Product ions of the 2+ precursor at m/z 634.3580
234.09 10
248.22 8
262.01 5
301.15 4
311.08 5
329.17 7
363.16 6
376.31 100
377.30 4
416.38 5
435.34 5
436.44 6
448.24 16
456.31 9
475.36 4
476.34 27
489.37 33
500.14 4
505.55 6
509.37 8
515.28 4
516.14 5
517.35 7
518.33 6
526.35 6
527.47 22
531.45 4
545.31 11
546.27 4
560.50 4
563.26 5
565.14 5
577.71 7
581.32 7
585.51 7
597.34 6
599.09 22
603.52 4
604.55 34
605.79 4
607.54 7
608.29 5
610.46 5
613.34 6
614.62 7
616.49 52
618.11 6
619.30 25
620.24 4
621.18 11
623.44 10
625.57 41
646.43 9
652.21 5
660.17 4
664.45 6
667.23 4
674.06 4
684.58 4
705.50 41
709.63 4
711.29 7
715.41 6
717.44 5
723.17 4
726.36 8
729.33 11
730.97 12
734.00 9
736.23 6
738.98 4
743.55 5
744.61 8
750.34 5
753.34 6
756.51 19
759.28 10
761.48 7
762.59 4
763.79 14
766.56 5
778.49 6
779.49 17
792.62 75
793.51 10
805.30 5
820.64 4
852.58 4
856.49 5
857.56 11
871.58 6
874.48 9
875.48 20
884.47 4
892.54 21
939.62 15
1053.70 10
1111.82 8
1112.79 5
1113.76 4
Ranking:
* ITNFSTDIK(tmt) (confidence 99%)
Modifications: a TMT 6/10/11-plex tag on K9 | Formula: C54[13C]4H95N12[15N]O18 | Theoretical neutral mass: 1266.7023 Da | Mass error: -0.6 ppm | Explained intensity: 48% | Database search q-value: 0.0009 | Protein match: Plastin-2 (Lcp1, Q61233) | Location: 286-294 | Organism: Mus musculus
Ions assigned:
376.31,y1+
489.37,y2+
604.55,y3+
705.50,y4+
792.62,y5+
939.62,y6+
1053.70,y7+
527.47,y7++
329.17,b3+
476.34,b4+
563.26,b5+
664.45,b6+
779.49,b7+
892.54,b8+
545.31,b5-H2O+
646.43,b6-H2O+
761.48,b7-H2O+
874.48,b8-H2O+
875.48,b8-NH3+
625.57,precursor-H2O++
377.30,y1+ M+1
762.59,b7-H2O+ M+1
793.51,y5+ M+1

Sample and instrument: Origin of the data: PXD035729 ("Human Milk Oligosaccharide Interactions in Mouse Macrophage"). The sample analysed here came from Mus musculus. Sample conditions: strain: RAW 264.7; material: macrophage cells; extract: streptavidin enrichment of probe-crosslinked proteins. The protease used was trypsin. How were the ions fragmented? By CID. Fragments were measured at unit resolution, so match them within 0.5 m/z.